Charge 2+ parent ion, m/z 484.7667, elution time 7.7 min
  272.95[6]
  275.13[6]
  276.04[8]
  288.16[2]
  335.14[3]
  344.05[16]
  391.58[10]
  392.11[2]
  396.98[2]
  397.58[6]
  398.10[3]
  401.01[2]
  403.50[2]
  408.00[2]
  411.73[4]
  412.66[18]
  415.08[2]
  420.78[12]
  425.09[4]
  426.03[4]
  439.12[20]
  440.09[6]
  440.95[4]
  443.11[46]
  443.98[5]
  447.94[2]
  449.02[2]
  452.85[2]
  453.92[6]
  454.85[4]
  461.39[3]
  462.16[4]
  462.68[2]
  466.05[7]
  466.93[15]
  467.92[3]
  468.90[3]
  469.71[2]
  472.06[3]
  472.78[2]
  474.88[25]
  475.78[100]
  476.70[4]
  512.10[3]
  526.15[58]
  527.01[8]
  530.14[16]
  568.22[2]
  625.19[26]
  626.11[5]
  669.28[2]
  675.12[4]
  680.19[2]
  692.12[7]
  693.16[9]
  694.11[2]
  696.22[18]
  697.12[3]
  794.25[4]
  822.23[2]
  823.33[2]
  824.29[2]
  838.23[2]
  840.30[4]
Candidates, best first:
1. NASIGLHTR, 0.40
Fragment assignments: b3 (272.95) | y2 (276.04) | y7++ (392.11) | a5 (415.08) | b5-H2O (425.09) | b5 (443.11) | b5 13C (443.98) | prec-H2O++ (475.78) | y4 (526.15) | y4 13C (527.01) | b7-H2O (675.12) | b7 (693.16) | b7 13C (694.11) | y6 (696.22) | y6 13C (697.12) | b8 (794.25)

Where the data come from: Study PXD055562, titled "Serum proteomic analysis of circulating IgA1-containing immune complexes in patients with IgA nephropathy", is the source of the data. The sample material stems from Homo sapiens. Proteolysis: trypsin. The mass spectrometer used for acquisition was LTQ Orbitrap Velos. Expect fragment mass errors of up to 0.5 m/z.